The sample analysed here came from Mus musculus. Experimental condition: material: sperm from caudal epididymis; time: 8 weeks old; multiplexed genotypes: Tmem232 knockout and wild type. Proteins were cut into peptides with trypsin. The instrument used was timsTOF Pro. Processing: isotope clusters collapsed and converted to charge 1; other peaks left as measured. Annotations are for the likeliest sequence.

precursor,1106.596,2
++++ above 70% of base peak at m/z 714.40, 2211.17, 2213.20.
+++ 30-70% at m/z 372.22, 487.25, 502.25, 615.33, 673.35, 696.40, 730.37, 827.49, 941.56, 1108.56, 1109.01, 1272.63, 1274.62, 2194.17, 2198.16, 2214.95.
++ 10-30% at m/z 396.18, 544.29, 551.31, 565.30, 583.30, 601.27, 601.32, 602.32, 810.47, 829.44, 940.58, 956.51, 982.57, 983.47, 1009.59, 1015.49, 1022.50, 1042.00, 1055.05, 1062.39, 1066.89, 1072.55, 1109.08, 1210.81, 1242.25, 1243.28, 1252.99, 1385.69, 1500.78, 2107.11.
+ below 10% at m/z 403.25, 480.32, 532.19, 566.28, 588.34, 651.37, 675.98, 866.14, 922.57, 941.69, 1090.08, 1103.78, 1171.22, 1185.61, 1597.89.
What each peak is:
ion	m/z
y3	372.22
y4	487.25
b5	544.29
b6	615.33
y6	673.35
b7-H2O	696.40
b7	714.40
y7	730.37
b8	827.49
y8	829.44
b9-H2O	922.57
b9	940.58
b10-H2O	1009.59
y11	1185.61
y12	1272.63
y13	1385.69
y15	1597.89
Best match: ISTLEAVLISNNQVGSVDPQK
How sure: very high
Mods: none
Molecular formula: C95H162N26O34
Monoisotopic mass: 2211.1747 Da
Cleavages seen: 11 of 20
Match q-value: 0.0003
Residues whose order the peaks leave open: I1-E5, N11-Q13, S16-V17, P19-K21